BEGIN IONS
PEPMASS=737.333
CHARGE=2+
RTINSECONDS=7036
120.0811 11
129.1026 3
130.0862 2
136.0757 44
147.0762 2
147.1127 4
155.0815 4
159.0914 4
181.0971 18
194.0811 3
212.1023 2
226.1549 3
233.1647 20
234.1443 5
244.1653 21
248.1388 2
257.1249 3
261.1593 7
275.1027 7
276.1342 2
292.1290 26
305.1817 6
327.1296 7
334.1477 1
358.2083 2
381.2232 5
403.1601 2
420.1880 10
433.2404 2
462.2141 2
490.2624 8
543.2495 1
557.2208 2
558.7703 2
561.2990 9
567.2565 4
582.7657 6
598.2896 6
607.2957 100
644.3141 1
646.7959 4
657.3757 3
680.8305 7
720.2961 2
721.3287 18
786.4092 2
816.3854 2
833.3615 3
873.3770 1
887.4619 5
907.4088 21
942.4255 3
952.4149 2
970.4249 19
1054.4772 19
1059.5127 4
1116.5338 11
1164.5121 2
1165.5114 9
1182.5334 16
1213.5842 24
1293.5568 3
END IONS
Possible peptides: {"YQQFWC[Carbamidomethyl]AGQASK": 0.99}
Theoretical neutral mass: 1472.6507 Da
Backbone bonds with an ion: 10 of 11
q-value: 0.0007
Precursor neutral mass: 1472.651 Da
Order not shown by the fragments: Y1-Q2
What each peak is:
- y1 +K, 147.1127
- y2 +S, 234.1443
- y3 +A, 305.1817
- y4 +Q, 433.2404
- y5 +G, 490.2624
- y6 +A, 561.2990
- y7 +C[Carbamidomethyl], 721.3287
- y8 +W, 907.4088
- y9 +F, 1054.4772
- y10 +Q, 1182.5334
- b2 +YQ, 292.1290
- b3 +Q, 420.1880
- b4 +F, 567.2565
- y1-H2O, 129.1026
- y1-NH3, 130.0862
- y10-NH3, 1165.5114
- y10-H2O^2+, 582.7657
- y11-NH3, 1293.5568
- y11-H2O^2+, 646.7959
- b2-NH3, 275.1027
- b3-NH3, 403.1601
- QF-CO internal, 248.1388
- QQ internal, 257.1249
- QF internal, 276.1342
- QFW internal, 462.2141
- Imm-F, 120.0811
- Imm-Y, 136.0757
- Imm-W, 159.0914
Another precursor seems to contribute: IFPGGDTEYLHPK (2+, m/z 737.37): y2 244.1653, b2 261.1593, y3 381.2232, y5 657.3757, y6 786.4092, y7 887.4619, y9 1059.5127, y10 1116.5338, y11 1213.5842

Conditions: Enzymatic digestion was performed using trypsin. Note that the data were acquired on Q Exactive with HCD fragmentation.